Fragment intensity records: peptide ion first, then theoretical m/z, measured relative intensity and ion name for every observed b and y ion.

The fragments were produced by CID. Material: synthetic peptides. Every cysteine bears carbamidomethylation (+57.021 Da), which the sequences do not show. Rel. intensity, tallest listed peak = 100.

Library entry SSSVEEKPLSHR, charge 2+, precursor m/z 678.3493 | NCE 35
262.103  1 = b3 | 312.178  2 = y2 | 361.172  1 = b4 | 369.224  5 = y6 2+ | 374.180  2 = b7 2+ | 399.210  9 = y3 | 433.746  4 = y7 2+ | 479.248  1 = b9 2+
490.214  4 = b5 | 498.267  4 = y8 2+ | 512.294  2 = y4 | 547.801  11 = y9 2+ | 591.293  21 = b11 2+ | 591.317  21 = y10 2+ | 609.347  100 = y5 | 619.257  7 = b6
634.833  5 = y11 2+ | 737.442  29 = y6 | 747.352  2 = b7 | 844.405  1 = b8 | 866.484  42 = y7 | 957.489  2 = b9 | 995.527  25 = y8 | 1044.521  2 = b10
1094.595  7 = y9 | 1181.580  11 = b11 | 1181.627  11 = y10

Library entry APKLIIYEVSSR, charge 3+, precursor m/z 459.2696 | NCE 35
131.579  1 = y2 2+ | 169.097  1 = b2 | 175.095  2 = y3 2+ | 175.119  2 = y1 | 224.629  10 = y4 2+ | 262.151  23 = y2 | 262.184  23 = b5 2+ | 289.151  7 = y5 2+
297.192  2 = b3 | 318.726  17 = b6 2+ | 349.183  95 = y3 | 370.682  53 = y6 2+ | 400.257  47 = b7 2+ | 410.276  1 = b4 | 427.224  10 = y7 2+ | 448.251  100 = y4
464.779  3 = b8 2+ | 483.766  1 = y8 2+ | 514.313  49 = b9 2+ | 523.360  23 = b5 | 540.308  2 = y9 2+ | 557.829  14 = b10 2+ | 577.294  61 = y5 | 601.345  2 = b11 2+
604.356  3 = y10 2+ | 636.444  57 = b6 | 652.882  4 = y11 2+ | 740.357  30 = y6 | 799.508  15 = b7 | 928.550  11 = b8 | 1027.619  1 = b9 | 1079.609  1 = y9

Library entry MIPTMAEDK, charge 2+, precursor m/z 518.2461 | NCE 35
147.113  1 = y1 | 245.132  27 = b2 | 262.140  1 = y2 | 297.134  1 = y5 2+ | 342.185  1 = b3 | 347.657  1 = y6 2+ | 391.182  6 = y3 | 396.184  47 = y7 2+
443.232  1 = b4 | 452.726  1 = y8 2+ | 462.219  1 = y4 | 574.273  1 = b5 | 593.260  1 = y5 | 645.310  2 = b6 | 694.308  1 = y6 | 774.352  1 = b7
791.360  100 = y7 | 889.379  1 = b8 | 904.444  1 = y8

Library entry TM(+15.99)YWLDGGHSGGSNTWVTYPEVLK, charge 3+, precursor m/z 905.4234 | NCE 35
260.197  1 = y2 | 293.184  4 = y5 2+ | 359.265  3 = y3 | 412.154  9 = b3 | 425.239  2 = y7 2+ | 539.227  2 = b9 2+ | 585.361  26 = y5 | 598.233  8 = b4
611.253  3 = b11 2+ | 618.337  7 = y10 2+ | 675.359  9 = y11 2+ | 683.280  13 = b13 2+ | 711.317  10 = b5 | 718.875  3 = y12 2+ | 740.302  22 = b14 2+ | 747.385  4 = y13 2+
748.424  36 = y6 | 775.896  14 = y14 2+ | 790.825  38 = b15 2+ | 819.412  47 = y15 2+ | 826.344  18 = b6 | 849.472  100 = y7 | 883.365  55 = b7 | 883.865  55 = b16 2+
916.452  30 = y17 2+ | 933.399  29 = b17 2+ | 940.387  3 = b8 | 944.963  28 = y18 2+ | 948.540  84 = y8 | 983.923  14 = b18 2+ | 1002.477  30 = y19 2+ | 1059.019  26 = y20 2+
1065.455  11 = b19 2+ | 1077.446  12 = b9 | 1113.981  3 = b20 2+ | 1134.619  30 = y9 | 1152.058  19 = y21 2+ | 1164.478  12 = b10 | 1178.502  3 = b21 2+ | 1221.499  50 = b11
1233.590  65 = y22 2+ | 1235.667  18 = y10 | 1278.521  2 = b12 | 1284.579  9 = b23 2+ | 1307.108  4 = y23 2+ | 1349.710  1 = y11 | 1365.553  6 = b13 | 1436.742  6 = y12
1479.596  7 = b14 | 1493.763  3 = y13 | 1550.785  1 = y14 | 1580.643  4 = b15 | 1637.817  4 = y15

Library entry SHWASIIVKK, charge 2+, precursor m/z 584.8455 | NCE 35
225.098  42 = b2 | 275.208  4 = y2 | 285.127  1 = b5 2+ | 344.242  1 = y6 2+ | 374.276  4 = y3 | 398.211  1 = b7 2+ | 411.178  26 = b3 | 472.800  2 = y8 2+
482.215  9 = b4 | 487.360  6 = y4 | 511.793  5 = b9 2+ | 541.329  26 = y9 2+ | 569.247  7 = b5 | 600.444  3 = y5 | 682.331  7 = b6 | 687.476  15 = y6
758.513  42 = y7 | 795.415  14 = b7 | 894.483  28 = b8 | 944.593  100 = y8 | 1022.578  7 = b9 | 1081.652  1 = y9

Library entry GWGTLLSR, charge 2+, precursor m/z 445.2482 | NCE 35
175.119  3 = y1 | 244.108  55 = b2 | 262.151  14 = y2 | 295.187  1 = y5 2+ | 301.130  5 = b3 | 323.698  1 = y6 2+ | 375.235  28 = y3 | 402.177  11 = b4
416.737  7 = y7 2+ | 488.319  17 = y4 | 515.261  13 = b5 | 589.367  11 = y5 | 628.345  13 = b6 | 646.388  100 = y6 | 715.377  2 = b7 | 832.468  1 = y7

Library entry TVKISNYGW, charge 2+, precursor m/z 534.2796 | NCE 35
201.123  26 = b2 | 205.097  100 = y1 | 262.119  26 = y2 | 265.171  2 = b5 2+ | 322.192  3 = b6 2+ | 329.218  15 = b3 | 425.182  30 = y3 | 432.235  16 = b8 2+
434.222  10 = y7 2+ | 442.302  23 = b4 | 483.756  7 = y8 2+ | 529.334  5 = b5 | 539.225  1 = y4 | 626.257  16 = y5 | 643.377  24 = b6 | 739.341  29 = y6
806.441  29 = b7 | 863.462  72 = b8 | 867.436  75 = y7

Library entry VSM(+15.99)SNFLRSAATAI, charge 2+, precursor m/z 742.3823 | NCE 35
304.187  7 = y3 | 334.143  1 = b3 | 375.224  5 = y4 | 421.175  1 = b4 | 446.261  2 = y5 | 475.277  1 = y9 2+ | 476.239  1 = b8 2+ | 519.755  1 = b9 2+
532.298  3 = y10 2+ | 533.293  3 = y6 | 535.218  2 = b5 | 555.274  6 = b10 2+ | 575.814  3 = y11 2+ | 590.793  22 = b11 2+ | 641.316  72 = b12 2+ | 649.332  7 = y12 2+
676.835  100 = b13 2+ | 682.286  3 = b6 | 689.394  14 = y7 | 692.848  2 = y13 2+ | 795.371  4 = b7 | 802.478  4 = y8 | 949.547  5 = y9 | 951.472  12 = b8
1038.504  5 = b9 | 1063.589  1 = y10 | 1109.541  23 = b10 | 1150.621  4 = y11 | 1180.578  34 = b11 | 1281.626  6 = b12 | 1297.657  1 = y12 | 1352.663  1 = b13

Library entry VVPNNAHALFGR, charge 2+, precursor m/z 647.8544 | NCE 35
199.144  1 = b2 | 232.140  1 = y2 | 296.197  1 = b3 | 350.698  1 = y6 2+ | 379.209  1 = y3 | 386.217  1 = y7 2+ | 410.240  1 = b4 | 492.293  1 = y4
500.260  1 = y9 2+ | 524.283  1 = b5 | 532.288  1 = b10 2+ | 548.786  100 = y10 2+ | 560.799  1 = b11 2+ | 563.330  1 = y5 | 595.320  1 = b6 | 598.320  2 = y11 2+
700.389  2 = y6 | 732.379  1 = b7 | 771.426  1 = y7 | 803.416  1 = b8 | 885.469  1 = y8 | 916.500  1 = b9 | 999.512  1 = y9 | 1063.568  1 = b10
1096.565  6 = y10 | 1120.590  1 = b11 | 1195.633  1 = y11

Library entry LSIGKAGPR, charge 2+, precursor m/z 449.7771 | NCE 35
175.119  3 = y1 | 201.123  10 = b2 | 250.166  1 = b5 2+ | 264.666  3 = y5 2+ | 272.172  3 = y2 | 293.177  8 = y6 2+ | 314.195  2 = b7 2+ | 314.207  2 = b3
329.193  24 = y3 | 349.719  100 = y7 2+ | 362.721  1 = b8 2+ | 371.229  6 = b4 | 393.235  74 = y8 2+ | 400.230  48 = y4 | 499.324  8 = b5 | 528.325  17 = y5
570.361  11 = b6 | 585.347  74 = y6 | 627.382  2 = b7 | 698.431  26 = y7 | 724.435  1 = b8 | 785.463  6 = y8

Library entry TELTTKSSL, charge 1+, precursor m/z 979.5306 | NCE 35
306.166  1 = y3 | 344.182  6 = b3 | 434.261  18 = y4 | 445.229  13 = b4 | 535.309  26 = y5 | 546.277  20 = b5 | 636.356  18 = y6 | 674.372  28 = b6
749.440  37 = y7 | 761.404  100 = b7 | 848.436  46 = b8 | 878.483  1 = y8

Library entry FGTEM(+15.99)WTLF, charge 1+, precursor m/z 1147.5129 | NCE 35
380.218  1 = y3 | 435.187  4 = b4 | 566.297  3 = y4 | 582.223  7 = b5 | 713.333  6 = y5 | 768.302  18 = b6 | 842.375  1 = y6 | 869.350  25 = b7
943.423  1 = y7 | 982.434  100 = b8 | 1000.444  4 = y8

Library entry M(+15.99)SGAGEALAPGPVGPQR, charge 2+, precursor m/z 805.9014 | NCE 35
235.075  1 = b2 | 292.096  1 = b3 | 303.178  1 = y2 | 363.133  3 = b4 | 400.230  5 = y3 | 404.227  1 = y8 2+ | 420.155  1 = b5 | 457.252  25 = y4
496.288  2 = y10 2+ | 549.197  5 = b6 | 556.320  4 = y5 | 596.328  1 = y12 2+ | 620.234  10 = b7 | 653.373  12 = y6 | 660.357  1 = y14 2+ | 688.868  5 = y15 2+
710.394  10 = y7 | 732.384  1 = y16 2+ | 733.319  32 = b8 | 807.447  6 = y8 | 878.484  100 = y9 | 901.408  3 = b10 | 958.430  5 = b11 | 991.568  29 = y10
1055.483  1 = b12 | 1062.605  24 = y11 | 1154.551  18 = b13 | 1191.648  4 = y12 | 1211.573  3 = b14 | 1248.670  10 = y13 | 1308.625  1 = b15 | 1319.707  2 = y14
1376.728  1 = y15 | 1436.684  3 = b16 | 1463.760  1 = y16